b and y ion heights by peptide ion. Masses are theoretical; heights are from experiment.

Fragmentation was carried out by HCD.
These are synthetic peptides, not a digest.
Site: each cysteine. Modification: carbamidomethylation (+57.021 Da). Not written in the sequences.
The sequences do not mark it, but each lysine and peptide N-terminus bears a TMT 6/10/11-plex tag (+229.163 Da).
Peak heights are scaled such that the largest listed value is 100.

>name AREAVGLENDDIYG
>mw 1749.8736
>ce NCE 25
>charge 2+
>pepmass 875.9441
mass/charge norm. int.  assignment
-----------------------------------
239.10      8           y2
528.31      6           b8++
585.33      3           b9++
586.35      2           b3
642.84      25          b10++
657.39      1           b4
700.35      100         b11++
756.46      4           b5
756.90      70          b12++
838.43      39          b13++
926.56      3           b7
1055.60     2           b8
1284.67     1           b10
1399.70     4           b11
1512.79     3           b12

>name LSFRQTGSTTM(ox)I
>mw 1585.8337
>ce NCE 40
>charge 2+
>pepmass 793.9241
mass/charge norm. int.  assignment
-----------------------------------
132.10      26          y1
279.14      41          y2
343.25      100         b1
380.18      9           y3
430.29      53          b2
481.78      12          b6++
510.30      15          b7++
553.81      35          b8++
577.35      42          b3
604.34      67          b9++
654.86      100         b10++
728.38      10          b11++
733.46      26          b4
861.51      3           b5
962.56      3           b6
1019.58     6           b7
1106.62     7           b8
1207.66     9           b9
1308.71     5           b10

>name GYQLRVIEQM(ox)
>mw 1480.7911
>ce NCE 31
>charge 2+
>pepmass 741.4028
mass/charge norm. int.  assignment
-----------------------------------
166.05      17          y1
424.25      17          b5++
578.31      17          b3
594.85      100         b8++
658.88      83          b9++

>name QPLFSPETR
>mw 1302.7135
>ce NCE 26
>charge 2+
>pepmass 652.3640
mass/charge norm. int.  assignment
-----------------------------------
175.12      10          y1
276.17      62          y2
358.23      90          b1
455.28      1           b2
473.75      1           y8++
502.26      4           y4
568.37      6           b3
589.29      5           y5
715.43      11          b4
736.36      4           y6
802.47      16          b5
849.45      3           y7
946.50      100         y8
1028.56     49          b7
1129.61     6           b8

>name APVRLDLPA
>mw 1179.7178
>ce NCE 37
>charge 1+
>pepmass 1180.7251
mass/charge norm. int.  assignment
-----------------------------------
187.11      3           y2
301.21      37          b1
398.26      6           b2
497.33      8           b3
653.43      13          b4
684.40      3           y6
766.51      6           b5
880.53      7           y8
881.54      100         b6
994.62      8           b7

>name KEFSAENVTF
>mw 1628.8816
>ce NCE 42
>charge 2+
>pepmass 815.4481
mass/charge norm. int.  assignment
-----------------------------------
166.09      18          y1
267.13      13          y2
511.31      46          b5++
575.83      100         b6++
587.43      17          b1
632.85      84          b7++
682.38      2           b8++
716.47      15          b2
863.54      10          b3
950.57      15          b4
1021.61     11          b5
1150.65     13          b6
1264.69     15          b7

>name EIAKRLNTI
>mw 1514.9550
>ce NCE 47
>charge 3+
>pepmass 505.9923
mass/charge norm. int.  assignment
-----------------------------------
132.10      18          y1
233.15      18          y2
359.21      100         b1
450.80      69          b4++
472.30      64          b2
522.84      13          y7++
543.33      27          b3
579.38      10          y8++
585.39      3           b6++
616.38      10          y5
1044.67     3           y7

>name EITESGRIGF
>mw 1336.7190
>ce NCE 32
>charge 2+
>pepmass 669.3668
mass/charge norm. int.  assignment
-----------------------------------
166.09      20          y1
223.11      31          y2
336.19      9           y3
359.21      100         b1
472.30      48          b2
492.29      3           y4
501.77      96          b7++
549.31      9           y5
558.32      9           b8++
573.34      34          b3
586.83      20          b9++
636.35      65          y6
702.39      79          b4
765.39      12          y7
789.42      21          b5
846.44      16          b6
866.44      44          y8
979.52      55          y9

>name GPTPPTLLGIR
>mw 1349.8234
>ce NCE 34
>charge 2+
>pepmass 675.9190
mass/charge norm. int.  assignment
-----------------------------------
175.12      80          y1
287.19      100         b1
288.20      9           y2
345.22      17          y3
384.24      7           b2
433.78      18          y8++
458.31      14          y4
485.29      93          b3
532.83      9           y10++
571.39      6           y5
769.49      15          y7
780.45      37          b6
866.55      90          y8
893.53      45          b7
967.59      6           y9
1006.61     31          b8
1063.63     40          b9
1064.65     91          y10
1176.72     32          b10

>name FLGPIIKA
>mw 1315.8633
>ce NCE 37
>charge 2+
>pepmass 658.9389
mass/charge norm. int.  assignment
-----------------------------------
377.24      100         b1
385.77      2           y5++
447.31      42          y2
490.32      55          b2
547.34      42          b3
560.40      32          y3
614.42      29          b7++
644.40      4           b4
673.48      4           y4
757.48      21          b5
770.53      34          y5
827.56      57          y6
870.57      16          b6
940.64      31          y7